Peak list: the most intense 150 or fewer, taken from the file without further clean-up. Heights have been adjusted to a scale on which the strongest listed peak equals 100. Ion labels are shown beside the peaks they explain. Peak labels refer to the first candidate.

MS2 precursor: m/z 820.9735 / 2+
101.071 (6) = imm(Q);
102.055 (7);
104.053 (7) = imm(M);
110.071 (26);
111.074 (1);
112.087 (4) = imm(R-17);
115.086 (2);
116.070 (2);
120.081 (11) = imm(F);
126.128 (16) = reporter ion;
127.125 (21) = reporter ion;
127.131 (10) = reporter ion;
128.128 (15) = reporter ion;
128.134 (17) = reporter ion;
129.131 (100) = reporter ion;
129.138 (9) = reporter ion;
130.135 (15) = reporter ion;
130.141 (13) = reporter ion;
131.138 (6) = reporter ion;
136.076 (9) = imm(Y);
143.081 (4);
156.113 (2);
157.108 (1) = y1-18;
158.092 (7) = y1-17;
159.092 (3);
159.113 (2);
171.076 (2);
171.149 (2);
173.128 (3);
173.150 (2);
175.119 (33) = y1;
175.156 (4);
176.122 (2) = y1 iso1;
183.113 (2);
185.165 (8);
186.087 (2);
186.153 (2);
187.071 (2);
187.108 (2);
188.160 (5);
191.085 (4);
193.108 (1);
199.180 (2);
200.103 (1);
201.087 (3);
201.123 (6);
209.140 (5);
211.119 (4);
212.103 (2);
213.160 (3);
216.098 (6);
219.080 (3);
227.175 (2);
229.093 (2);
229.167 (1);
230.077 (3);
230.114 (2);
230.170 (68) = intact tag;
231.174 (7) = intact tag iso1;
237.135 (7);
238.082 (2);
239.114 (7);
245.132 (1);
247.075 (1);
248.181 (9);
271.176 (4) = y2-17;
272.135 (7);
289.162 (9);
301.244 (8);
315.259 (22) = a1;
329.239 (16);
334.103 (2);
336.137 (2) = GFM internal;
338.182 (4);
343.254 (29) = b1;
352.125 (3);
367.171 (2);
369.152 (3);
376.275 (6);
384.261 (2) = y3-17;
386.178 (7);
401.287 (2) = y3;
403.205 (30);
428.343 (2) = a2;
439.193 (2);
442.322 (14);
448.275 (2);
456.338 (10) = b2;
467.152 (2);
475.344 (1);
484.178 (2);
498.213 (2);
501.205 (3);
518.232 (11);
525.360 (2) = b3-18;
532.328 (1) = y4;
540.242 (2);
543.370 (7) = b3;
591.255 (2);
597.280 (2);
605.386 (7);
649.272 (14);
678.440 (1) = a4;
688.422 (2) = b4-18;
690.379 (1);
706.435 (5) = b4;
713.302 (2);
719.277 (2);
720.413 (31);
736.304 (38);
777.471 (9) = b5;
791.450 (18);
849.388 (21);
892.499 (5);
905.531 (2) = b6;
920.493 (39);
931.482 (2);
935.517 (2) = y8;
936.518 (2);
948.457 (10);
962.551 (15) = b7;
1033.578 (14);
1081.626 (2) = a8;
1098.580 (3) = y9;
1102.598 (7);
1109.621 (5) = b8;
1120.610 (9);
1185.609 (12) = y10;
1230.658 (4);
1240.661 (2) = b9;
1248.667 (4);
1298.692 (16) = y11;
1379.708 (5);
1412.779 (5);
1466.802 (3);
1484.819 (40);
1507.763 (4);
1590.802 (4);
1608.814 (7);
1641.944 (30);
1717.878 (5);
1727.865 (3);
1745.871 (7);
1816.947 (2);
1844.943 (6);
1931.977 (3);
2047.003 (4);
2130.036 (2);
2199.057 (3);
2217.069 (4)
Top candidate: [TMT6plex]-IISYAQGFMLLR
How sure: near certain, 99%
Modified residues: a TMT 6/10/11-plex tag on the N-terminus; Formula: C74[13C]4H126N17[15N]O18S; Calculated mass: 1639.9323 Da; Precursor error: +0.1 ppm; From protein: 6-phosphogluconate dehydrogenase, decarboxylating (PGD, P52209)

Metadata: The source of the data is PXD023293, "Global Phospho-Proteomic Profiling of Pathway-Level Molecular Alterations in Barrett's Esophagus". The biological material was derived from Homo sapiens. Experimental condition: material: esophageal biopsy; multiplexed: Barrett's esophagus, paired adjacent normal and non-Barrett's control biopsies. Proteolytic enzyme: trypsin. Acquisition instrument: Q Exactive HF-X. Multiply charged fragments may be listed at their singly charged m/z, since the data were charge-deconvoluted.